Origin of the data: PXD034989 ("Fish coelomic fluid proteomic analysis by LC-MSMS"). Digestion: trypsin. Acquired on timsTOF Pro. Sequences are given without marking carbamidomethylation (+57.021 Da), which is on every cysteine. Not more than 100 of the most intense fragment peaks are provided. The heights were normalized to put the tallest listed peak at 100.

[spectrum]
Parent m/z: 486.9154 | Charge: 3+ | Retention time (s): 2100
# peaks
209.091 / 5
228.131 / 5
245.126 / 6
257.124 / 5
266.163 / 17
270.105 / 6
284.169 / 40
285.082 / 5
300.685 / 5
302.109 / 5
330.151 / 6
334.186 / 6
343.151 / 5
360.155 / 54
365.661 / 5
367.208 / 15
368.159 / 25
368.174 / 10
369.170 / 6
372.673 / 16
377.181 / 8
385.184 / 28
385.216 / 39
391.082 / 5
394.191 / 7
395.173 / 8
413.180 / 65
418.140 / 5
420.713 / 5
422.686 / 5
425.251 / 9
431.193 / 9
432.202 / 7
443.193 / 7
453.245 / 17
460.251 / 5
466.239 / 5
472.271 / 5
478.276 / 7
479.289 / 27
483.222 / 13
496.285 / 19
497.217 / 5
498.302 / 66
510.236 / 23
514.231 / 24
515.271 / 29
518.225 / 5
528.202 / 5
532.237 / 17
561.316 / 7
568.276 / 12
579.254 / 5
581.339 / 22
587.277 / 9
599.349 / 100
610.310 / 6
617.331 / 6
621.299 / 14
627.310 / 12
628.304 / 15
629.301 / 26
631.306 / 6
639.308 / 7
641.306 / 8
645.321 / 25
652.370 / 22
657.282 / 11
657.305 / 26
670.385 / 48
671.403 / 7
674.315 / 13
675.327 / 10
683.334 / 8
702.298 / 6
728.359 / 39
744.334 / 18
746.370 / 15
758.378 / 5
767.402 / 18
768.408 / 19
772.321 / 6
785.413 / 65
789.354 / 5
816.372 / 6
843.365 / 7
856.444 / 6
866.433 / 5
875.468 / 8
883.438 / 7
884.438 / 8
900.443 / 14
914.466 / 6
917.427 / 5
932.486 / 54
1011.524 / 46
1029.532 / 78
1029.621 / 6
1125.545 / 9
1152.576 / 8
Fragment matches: 599.349 (y5), 1029.532 (y9), 498.302 (y4), 413.180 (b3-NH3), 785.413 (y7), 360.155 (int(PFD)), 932.486 (y8), 670.385 (y6), 1011.524 (y9-H2O), 284.169 (y2), 385.216 (y3), 515.271 (y9^2), 657.305 (b5-NH3), 645.321 (int(PFDATL)), 510.236 (b4-NH3), 581.339 (y5-H2O), 652.370 (y6-H2O), 767.402 (y7-H2O), 453.245 (int(TLTH)), 266.163 (y2-H2O), 532.237 (int(PFDAT)), 367.208 (y3-H2O), 431.193 (int(PFDA)), 843.365 (b7-NH3), 914.466 (y8-H2O), 772.321 (b6-NH3), 245.126 (int(PF)), 302.109 (b2), 789.354 (b6)
Call: WDKPFDATLTHK [99%]
Modifications: none | Molecular formula: C68H99N17O19 | Share of listed intensity explained: 57% | Bond coverage: 9 of 11 | Measured neutral mass: 1457.724 Da | Residues whose order the peaks leave open: W1-D2, H11-K12